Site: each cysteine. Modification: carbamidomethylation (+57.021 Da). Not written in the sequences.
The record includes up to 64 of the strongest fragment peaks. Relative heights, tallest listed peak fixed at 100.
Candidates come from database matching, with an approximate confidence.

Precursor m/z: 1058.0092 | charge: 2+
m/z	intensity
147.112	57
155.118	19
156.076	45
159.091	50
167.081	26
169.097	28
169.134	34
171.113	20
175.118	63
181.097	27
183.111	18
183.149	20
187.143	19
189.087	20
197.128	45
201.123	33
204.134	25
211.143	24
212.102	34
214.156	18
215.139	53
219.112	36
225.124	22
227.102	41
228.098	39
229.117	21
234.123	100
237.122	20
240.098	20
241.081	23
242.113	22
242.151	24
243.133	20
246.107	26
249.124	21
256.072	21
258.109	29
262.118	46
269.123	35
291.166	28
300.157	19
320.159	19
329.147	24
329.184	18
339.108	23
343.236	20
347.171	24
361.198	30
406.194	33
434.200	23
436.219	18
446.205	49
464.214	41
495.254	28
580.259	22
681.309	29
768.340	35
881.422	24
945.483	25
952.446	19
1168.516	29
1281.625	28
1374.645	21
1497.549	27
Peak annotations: 147.112 y(1); 446.205 b(5)-H2O; 464.214 b(5); 228.098 b(3)-H2O; 768.340 y(8); 406.194 y(4); 681.309 y(7); 1168.516 y(12); 1281.625 y(13); 291.166 y(3); 246.107 b(3); 204.134 y(2); 881.422 y(9); 580.259 y(6); 320.159 internal TFA; 952.446 y(10); 329.184 internal QLS; 436.219 a(5)
Peptide: SGTFAIEQLSEALSTSSDSGK, confident, 99%
Modifications: none; Precursor mass error: +1.1 ppm; Explained intensity: 28%; Cleavages seen: 13 of 20; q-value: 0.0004; Residues whose order the peaks leave open: S1-T3, F4-A5, I6-Q8, S10-E11

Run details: The proteins were cleaved with trypsin. Tandem mass spectra were obtained by HCD.